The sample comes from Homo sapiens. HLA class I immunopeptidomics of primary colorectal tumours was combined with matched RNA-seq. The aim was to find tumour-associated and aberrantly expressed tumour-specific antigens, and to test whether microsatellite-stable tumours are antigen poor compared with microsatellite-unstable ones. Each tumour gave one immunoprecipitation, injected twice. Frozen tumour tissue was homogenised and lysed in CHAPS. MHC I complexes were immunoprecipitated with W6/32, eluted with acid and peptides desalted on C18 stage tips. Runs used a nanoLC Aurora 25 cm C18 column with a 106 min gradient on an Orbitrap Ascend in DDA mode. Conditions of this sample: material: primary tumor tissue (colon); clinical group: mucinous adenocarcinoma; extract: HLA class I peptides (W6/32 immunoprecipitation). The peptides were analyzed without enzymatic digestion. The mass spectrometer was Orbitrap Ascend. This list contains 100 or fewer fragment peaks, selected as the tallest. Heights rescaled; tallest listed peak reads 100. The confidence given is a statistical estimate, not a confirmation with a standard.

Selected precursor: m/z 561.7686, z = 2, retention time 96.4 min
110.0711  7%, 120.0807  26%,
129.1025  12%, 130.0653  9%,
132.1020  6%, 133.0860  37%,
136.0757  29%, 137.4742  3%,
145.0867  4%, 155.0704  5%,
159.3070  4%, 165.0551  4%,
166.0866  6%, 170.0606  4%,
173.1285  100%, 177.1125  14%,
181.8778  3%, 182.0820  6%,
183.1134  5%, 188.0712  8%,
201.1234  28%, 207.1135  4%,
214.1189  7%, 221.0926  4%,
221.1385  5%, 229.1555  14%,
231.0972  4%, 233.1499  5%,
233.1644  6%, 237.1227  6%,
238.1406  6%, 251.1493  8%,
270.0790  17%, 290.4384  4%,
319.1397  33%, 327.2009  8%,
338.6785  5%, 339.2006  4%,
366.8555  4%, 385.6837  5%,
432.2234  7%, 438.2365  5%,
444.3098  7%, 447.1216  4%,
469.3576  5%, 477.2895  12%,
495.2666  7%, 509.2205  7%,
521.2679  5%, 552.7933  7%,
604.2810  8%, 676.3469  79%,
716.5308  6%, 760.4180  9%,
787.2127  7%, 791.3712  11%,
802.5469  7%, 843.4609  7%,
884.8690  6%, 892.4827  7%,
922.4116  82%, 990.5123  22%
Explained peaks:
  182.0820 y1
  319.1397 y2
  432.2234 y3
  676.3469 y5
  338.6785 y5^2
  791.3712 y6
  922.4116 y7
  201.1234 b2
  183.1134 b2-H2O
  173.1285 a2
  251.1493 LH internal
  110.0711 immonium H
  120.0807 immonium F
  136.0757 immonium Y
Proposed sequence: TVMDPFLHY
P(correct): 0.99
Error: +1.0 ppm; Cleavages seen: 6 of 8